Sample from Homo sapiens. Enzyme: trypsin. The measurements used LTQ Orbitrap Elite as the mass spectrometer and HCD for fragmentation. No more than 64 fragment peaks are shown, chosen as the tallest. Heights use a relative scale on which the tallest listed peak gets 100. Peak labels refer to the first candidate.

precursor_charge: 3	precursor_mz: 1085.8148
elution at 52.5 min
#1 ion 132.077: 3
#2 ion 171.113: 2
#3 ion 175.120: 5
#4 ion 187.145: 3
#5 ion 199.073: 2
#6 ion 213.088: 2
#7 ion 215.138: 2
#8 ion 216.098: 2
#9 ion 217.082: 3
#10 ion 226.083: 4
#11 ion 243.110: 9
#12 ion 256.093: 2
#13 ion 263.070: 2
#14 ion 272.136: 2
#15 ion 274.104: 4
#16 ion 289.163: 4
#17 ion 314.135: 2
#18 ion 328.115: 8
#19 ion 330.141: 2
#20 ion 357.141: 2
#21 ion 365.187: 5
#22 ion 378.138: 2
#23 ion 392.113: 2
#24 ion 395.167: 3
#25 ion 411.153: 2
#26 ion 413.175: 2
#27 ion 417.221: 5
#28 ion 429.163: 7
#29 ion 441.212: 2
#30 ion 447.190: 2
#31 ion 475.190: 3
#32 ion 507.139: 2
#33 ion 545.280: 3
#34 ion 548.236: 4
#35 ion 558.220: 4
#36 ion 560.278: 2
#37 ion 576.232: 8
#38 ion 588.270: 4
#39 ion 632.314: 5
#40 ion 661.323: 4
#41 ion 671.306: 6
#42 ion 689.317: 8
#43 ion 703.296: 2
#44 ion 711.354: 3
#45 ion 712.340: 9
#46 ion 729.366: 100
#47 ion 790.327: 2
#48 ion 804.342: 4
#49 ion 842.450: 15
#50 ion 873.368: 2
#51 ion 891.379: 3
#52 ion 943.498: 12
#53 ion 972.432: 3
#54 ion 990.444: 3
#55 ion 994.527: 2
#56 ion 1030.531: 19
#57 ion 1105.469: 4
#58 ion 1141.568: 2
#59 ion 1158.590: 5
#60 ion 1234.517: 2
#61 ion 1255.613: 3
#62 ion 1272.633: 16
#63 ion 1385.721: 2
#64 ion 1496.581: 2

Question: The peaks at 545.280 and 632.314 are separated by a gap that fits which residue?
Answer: Between the peaks lies a gap of 87.034, matching serine (S), for which the residue mass is 87.032.

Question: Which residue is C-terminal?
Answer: Residue: arginine (R).

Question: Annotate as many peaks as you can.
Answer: 729.366: y6+; 1030.531: y9+; 1272.633: y11+; 842.450: y7+; 943.498: y8+; 243.110: NQ internal; 712.340: y6-NH3+; 689.317: b6+; 576.232: b5+; 328.115: PDD internal; 429.163: b4+; 671.306: b6-H2O+; 175.120: y1+; 417.221: y3+; 632.314: y5+; 1158.590: y10+; 365.187: y6++; 804.342: b7+; 661.323: a6+; 558.220: b5-H2O+; 274.104: DTG internal; 1105.469: b10+; 548.236: a5+; 289.163: y2+; 588.270: PDDFL internal; 972.432: b9-H2O+; 217.082: DT internal; 891.379: b8+; 1255.613: y11-NH3+; 990.444: b9+; 545.280: y4+; 187.145: TI-CO internal; 711.354: y6-H2O+; 873.368: b8-H2O+; 441.212: PSQQ internal; 1141.568: y10-NH3+; 314.135: b3+; 1385.721: y12+; 213.088: PD internal; 256.093: DTG-H2O internal; 703.296: PDDFLN[Deamidated] internal; 1234.517: b11+; 1496.581: b13+; 411.153: b4-H2O+; 263.070: M[Oxidation]D internal; 392.113: DEM[Oxidation] internal; 272.136: y2-NH3+; 171.113: a2+; 215.138: TI internal; 199.073: DT-H2O internal; 507.139: DEM[Oxidation]D internal; 330.141: NQS internal; 216.098: QS internal

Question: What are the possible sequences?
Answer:
1) TPDDFLN[Deamidated]SVDEM[Oxidation]DTGDTINQSTLPSQQNR (prob. 99%)

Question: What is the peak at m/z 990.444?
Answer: m/z 990.444 is labelled b9+, which refers to the first 9 residues (TPDDFLNSV), charge 1+.

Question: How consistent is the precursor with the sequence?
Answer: The error is +2.1 ppm relative to the theoretical m/z of 1085.8125.